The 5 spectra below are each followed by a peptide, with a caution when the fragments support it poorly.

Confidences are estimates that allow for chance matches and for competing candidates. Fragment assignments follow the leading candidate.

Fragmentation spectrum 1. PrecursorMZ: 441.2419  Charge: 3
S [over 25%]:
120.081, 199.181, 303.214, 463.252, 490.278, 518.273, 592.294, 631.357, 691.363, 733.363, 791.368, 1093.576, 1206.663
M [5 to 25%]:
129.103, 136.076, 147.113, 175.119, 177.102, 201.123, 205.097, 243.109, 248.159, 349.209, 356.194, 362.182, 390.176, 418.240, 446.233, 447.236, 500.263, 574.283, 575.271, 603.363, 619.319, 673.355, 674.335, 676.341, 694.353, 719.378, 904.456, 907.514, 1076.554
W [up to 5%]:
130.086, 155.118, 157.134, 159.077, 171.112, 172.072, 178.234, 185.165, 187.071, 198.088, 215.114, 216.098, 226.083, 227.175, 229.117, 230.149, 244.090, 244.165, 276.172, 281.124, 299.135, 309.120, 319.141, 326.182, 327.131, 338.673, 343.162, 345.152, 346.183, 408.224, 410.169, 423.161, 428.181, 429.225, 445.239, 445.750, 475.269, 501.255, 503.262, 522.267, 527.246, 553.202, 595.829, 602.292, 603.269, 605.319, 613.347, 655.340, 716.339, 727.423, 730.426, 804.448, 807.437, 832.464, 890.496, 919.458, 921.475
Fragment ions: 120.081 (Imm-F); 129.103 (y1-H2O); 130.086 (y1-NH3); 147.113 (y1); 172.072 (internal GGG); 177.102 (internal FG-CO); 198.088 (internal NT-H2O); 201.123 (internal VE-CO); 205.097 (internal FG); 215.114 (b5-H2O++); 216.098 (internal NT); 229.117 (internal VE); 230.149 (y2-H2O); 243.109 (internal GGGA); 248.159 (y2); 276.172 (b2); 319.141 (internal FGGG); 343.162 (internal VEN); 346.183 (y6++); 349.209 (y3); 429.225 (b5-H2O); 445.239 (y4-H2O); 447.236 (b5); 463.252 (y4); 490.278 (a6); 500.263 (b6-H2O); 518.273 (b6); 574.283 (y5-H2O); 575.271 (y5-NH3); 592.294 (y5); 603.363 (a7); 613.347 (b7-H2O); 631.357 (b7); 673.355 (y6-H2O); 674.335 (y6-NH3); 691.363 (y6); 730.426 (b8); 804.448 (y7)
Match: KFGGGAIVENTTK
Estimated confidence: 99%
Could also be: none
Chemical formula: C58H96N16O19; Bonds covered: 9 of 12

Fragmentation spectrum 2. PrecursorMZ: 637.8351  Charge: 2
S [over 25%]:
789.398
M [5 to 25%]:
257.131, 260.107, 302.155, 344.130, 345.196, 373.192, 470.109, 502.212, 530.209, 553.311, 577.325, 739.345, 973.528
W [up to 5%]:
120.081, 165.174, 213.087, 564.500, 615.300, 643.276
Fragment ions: 213.087 (internal PD); 260.107 (internal GMA); 302.155 (b3); 344.130 (internal PDM); 345.196 (a4); 373.192 (b4); 530.209 (internal PDMW); 577.325 (y4); 789.398 (y6); 973.528 (y8)
Match: LGMAIPDMWIK
Estimated confidence: 90%
Could also be: none
Chemical formula: C59H95N13O14S2; Bonds covered: 4 of 10

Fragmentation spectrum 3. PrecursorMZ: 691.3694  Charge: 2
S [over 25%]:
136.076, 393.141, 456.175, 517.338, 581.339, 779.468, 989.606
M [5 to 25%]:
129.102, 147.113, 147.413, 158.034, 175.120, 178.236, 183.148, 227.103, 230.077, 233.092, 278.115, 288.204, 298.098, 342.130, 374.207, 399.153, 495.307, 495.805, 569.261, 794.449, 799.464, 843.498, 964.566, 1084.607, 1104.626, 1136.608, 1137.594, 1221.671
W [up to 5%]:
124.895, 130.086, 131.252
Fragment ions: 129.102 (y1-H2O); 130.086 (y1-NH3); 136.076 (Imm-Y); 147.113 (y1); 230.077 (internal ND); 278.115 (b2); 374.207 (internal PIY); 393.141 (b3); 495.307 (y8++); 517.338 (y4); 779.468 (y6); 989.606 (y8); 1104.626 (y9)
Match: YNDPIYVKLEK
Estimated confidence: 75%
Could also be: another sequence or form (confidence 25%)

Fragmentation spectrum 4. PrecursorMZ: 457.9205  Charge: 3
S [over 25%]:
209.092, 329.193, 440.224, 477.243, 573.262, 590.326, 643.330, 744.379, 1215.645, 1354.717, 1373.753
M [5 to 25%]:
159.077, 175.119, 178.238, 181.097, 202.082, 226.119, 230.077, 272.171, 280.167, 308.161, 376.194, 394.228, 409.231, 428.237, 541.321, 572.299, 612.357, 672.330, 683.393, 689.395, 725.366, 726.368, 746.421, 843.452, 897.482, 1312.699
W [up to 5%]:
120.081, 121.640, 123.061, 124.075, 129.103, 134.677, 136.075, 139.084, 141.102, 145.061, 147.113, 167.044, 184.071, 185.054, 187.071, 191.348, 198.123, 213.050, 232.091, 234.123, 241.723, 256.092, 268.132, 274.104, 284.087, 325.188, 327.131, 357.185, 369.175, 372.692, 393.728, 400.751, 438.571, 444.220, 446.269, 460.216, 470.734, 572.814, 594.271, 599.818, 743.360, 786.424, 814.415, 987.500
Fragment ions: 175.119 (y1); 329.193 (a3); 357.185 (b3); 428.237 (y3-NH3); 444.220 (b4); 541.321 (y4-NH3); 572.814 (y10++); 573.262 (b5); 590.326 (b11-H2O++); 599.818 (y11-NH3++); 612.357 (y5-NH3); 672.330 (b6); 683.393 (y6-NH3); 725.366 (b7-H2O); 743.360 (b7); 814.415 (b8); 1215.645 (y11)
Match: RAESEVAALNRR
Estimated confidence: 99%
Could also be: none
Chemical formula: C55H98N22O19; Bonds covered: 9 of 11

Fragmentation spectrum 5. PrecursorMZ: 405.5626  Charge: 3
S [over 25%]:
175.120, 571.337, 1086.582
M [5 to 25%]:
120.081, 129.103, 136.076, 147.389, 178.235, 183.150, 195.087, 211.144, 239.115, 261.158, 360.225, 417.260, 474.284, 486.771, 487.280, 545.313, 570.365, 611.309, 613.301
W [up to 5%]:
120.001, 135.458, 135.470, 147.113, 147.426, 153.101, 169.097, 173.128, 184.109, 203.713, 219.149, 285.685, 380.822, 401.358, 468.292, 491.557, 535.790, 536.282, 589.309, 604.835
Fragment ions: 175.120 (y1); 474.284 (y3); 486.771 (y7++); 589.309 (y4); 1086.582 (y8)
Match: KNNLRDWLR
Estimated confidence: 75%
Could also be: another sequence or form (confidence 25%)

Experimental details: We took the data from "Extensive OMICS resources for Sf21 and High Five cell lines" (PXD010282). Species in the dataset: Spodoptera frugiperda and Trichoplusia ni. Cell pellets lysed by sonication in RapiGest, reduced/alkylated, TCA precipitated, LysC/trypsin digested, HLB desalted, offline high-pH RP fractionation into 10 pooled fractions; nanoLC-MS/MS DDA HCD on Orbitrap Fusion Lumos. Proteolysis: trypsin. Fragment m/z values are singly charged equivalents where a charge could be assigned, and as recorded otherwise.